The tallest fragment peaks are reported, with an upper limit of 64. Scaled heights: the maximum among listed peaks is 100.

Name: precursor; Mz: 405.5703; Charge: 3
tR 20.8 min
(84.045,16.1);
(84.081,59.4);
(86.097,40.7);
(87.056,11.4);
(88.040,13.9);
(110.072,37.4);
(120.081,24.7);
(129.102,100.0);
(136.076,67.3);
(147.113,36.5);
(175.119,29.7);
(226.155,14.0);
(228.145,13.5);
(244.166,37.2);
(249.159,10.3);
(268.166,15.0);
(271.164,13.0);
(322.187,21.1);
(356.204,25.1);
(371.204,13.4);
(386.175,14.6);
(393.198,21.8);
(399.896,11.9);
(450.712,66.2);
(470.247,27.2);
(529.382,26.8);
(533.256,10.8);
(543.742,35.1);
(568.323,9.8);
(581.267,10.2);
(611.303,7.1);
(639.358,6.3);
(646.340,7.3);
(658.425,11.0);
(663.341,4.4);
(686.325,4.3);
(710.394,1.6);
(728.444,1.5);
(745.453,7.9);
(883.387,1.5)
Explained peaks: 84.045 = imm E-H2O, 84.081 = imm K-NH3, 86.097 = imm L/I, 87.056 = imm N, 129.102 = y1-H2O, 147.113 = y1, 228.145 = b2, 356.204 = b3, 399.896 = precursor-NH3+++, 470.247 = b4, 529.382 = y4, 658.425 = y5, 686.325 = b6, 745.453 = y6
Leading candidate: RAQNSELRIK
Estimated probability: 99%
Modifications: none
Chemical formula: C50H91N19O16
Monoisotopic mass: 1213.6891 Da
Intensity explained: 44%
Species: Mus musculus
Measured neutral mass: 1213.689 Da
Residues whose order the peaks leave open: R1-A2, L7-I9

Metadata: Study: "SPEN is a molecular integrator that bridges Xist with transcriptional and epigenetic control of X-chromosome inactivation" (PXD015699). Species of origin: Mus musculus. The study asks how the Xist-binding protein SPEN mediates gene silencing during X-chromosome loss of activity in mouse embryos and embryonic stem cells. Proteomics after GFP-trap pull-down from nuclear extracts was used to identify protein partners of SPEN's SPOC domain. Experimental condition: material: nuclear extract; extract: GFP-trap immunoprecipitate. The peptides result from digestion with trypsin. Instrument and fragmentation method: Q Exactive HF-X, HCD.